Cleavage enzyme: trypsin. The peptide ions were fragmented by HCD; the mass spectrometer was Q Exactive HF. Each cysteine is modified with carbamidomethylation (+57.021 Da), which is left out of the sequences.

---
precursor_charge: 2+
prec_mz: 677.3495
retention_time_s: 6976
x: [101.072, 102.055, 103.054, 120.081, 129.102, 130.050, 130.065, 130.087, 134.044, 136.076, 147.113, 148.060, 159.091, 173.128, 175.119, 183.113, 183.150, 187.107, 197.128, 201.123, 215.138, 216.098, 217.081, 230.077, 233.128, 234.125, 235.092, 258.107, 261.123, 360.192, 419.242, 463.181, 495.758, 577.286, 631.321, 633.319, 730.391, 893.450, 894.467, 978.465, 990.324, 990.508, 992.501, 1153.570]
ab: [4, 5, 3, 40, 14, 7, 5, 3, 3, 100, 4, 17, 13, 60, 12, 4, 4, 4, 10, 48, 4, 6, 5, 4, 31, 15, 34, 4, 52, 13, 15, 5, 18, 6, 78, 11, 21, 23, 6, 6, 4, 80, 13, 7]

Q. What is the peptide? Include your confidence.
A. SIYPYVPDMIR
ID confidence: secure, 99%

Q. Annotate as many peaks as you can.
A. 136.076 (immonium Y), 173.128 (a2), 175.119 (y1), 183.113 (b2-H2O), 197.128 (VP internal), 201.123 (b2), 233.128 (YP-CO internal), 261.123 (YP internal), 360.192 (PYV internal), 419.242 (y3), 495.758 (y8++), 577.286 (y9++), 631.321 (y5), 730.391 (y6), 893.450 (y7), 990.508 (y8), 1153.570 (y9)

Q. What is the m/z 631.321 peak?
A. Ion: y5. m/z: 631.321. Corresponds to the last 5 residues (PDMIR), charge 1+.

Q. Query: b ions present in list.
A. b2.

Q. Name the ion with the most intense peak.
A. m/z 136.076 corresponds to immonium Y, i.e. the immonium ion of tyrosine.

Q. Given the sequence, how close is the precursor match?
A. Calc. m/z 677.3472, error +3.4 ppm.